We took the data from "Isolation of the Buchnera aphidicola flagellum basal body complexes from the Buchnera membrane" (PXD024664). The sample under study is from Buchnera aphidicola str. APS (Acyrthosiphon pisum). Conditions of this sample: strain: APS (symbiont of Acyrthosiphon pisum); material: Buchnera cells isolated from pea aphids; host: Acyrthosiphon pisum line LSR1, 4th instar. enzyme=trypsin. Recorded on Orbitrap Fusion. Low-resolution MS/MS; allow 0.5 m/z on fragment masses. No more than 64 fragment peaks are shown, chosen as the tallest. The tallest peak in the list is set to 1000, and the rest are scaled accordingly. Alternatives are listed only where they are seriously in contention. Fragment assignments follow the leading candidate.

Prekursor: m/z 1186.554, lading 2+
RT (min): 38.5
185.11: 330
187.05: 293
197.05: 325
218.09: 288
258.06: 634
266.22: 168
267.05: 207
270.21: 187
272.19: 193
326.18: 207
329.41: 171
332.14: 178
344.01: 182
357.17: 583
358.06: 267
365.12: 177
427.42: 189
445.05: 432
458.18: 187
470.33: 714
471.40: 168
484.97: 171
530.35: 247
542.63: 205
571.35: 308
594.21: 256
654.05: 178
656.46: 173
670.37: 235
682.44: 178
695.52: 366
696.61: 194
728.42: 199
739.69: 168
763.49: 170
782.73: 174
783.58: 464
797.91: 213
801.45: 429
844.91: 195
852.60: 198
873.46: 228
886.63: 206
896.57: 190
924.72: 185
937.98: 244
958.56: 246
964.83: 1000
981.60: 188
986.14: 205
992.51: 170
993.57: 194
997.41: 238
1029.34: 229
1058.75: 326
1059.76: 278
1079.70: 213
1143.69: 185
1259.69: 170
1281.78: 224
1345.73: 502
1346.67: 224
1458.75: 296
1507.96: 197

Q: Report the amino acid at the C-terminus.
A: Lysine (K).

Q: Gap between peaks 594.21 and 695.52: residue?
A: They sit 101.31 apart, and that matches threonine (T) (residue mass 101.05).

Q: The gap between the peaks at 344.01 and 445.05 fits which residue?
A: The gap equals 101.04 and corresponds to threonine (T), which has a residue mass of 101.05.

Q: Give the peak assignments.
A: a2 at 187.05, b2-H2O at 197.05, y2 at 218.09, b3-H2O at 326.18, b3 at 344.01, y3 at 365.12, b4-H2O at 427.42, b4 at 445.05, y5 at 594.21, y6 at 695.52, y6 13C at 696.61, b7-H2O at 783.58, b7 at 801.45, a8 at 886.63, b8-H2O at 896.57, y17(2+) at 964.83, y19(2+) at 1079.70, y10 at 1143.69, y12 at 1345.73, y12 13C at 1346.67, y13 at 1458.75

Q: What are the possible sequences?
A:
  LTETPC[+57.0215]VLLSDSTEMTTQM[+15.9949]AK (very strong, 99%)

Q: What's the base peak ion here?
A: m/z 964.83 corresponds to y17(2+), i.e. the last 17 residues (PCVLLSDSTEMTTQMAK), charge 2+.

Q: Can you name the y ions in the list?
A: y2, y3, y5, y6, y10, y12, y13, y17 and y19.